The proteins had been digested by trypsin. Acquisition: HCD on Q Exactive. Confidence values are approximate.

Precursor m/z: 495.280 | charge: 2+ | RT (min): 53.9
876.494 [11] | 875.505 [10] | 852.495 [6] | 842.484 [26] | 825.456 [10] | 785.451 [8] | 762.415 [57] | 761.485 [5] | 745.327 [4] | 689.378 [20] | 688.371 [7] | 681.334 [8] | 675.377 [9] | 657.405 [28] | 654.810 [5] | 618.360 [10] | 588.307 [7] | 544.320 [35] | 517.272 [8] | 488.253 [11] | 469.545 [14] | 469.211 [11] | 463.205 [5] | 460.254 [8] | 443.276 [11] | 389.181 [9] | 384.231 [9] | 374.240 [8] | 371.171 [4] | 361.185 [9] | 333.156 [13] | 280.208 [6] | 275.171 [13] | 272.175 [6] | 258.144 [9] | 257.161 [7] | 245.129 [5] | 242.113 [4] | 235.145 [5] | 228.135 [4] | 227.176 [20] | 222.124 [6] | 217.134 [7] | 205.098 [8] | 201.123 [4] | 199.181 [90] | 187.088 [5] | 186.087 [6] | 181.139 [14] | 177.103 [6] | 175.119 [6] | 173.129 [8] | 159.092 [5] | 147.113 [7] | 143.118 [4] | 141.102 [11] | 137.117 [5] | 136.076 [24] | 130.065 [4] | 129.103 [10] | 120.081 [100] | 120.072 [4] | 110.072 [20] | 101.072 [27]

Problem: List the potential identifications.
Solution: FGQLTYVR[Label:13C(6)] (confident)

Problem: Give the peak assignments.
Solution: 101.07: imm. Q, 120.08: imm. F, 136.08: imm. Y, 177.10: a2+, 181.14: y1+, 187.09: b2-H2O+, 205.10: b2+, 280.21: y2+, 333.16: b3+, 384.23: y6-H2O++, 443.28: y3+, 544.32: y4+, 657.41: y5+, 825.46: y7-NH3+, 842.48: y7+

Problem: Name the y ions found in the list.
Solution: y1, y2, y3, y4, y5 and y7.

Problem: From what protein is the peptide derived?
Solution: Elongation factor G, mitochondrial (GFM1, Q96RP9), residues 365 to 372.

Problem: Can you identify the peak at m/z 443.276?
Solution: mz=443.276; ion=y3+; description=the last 3 residues (YVR), charge 1+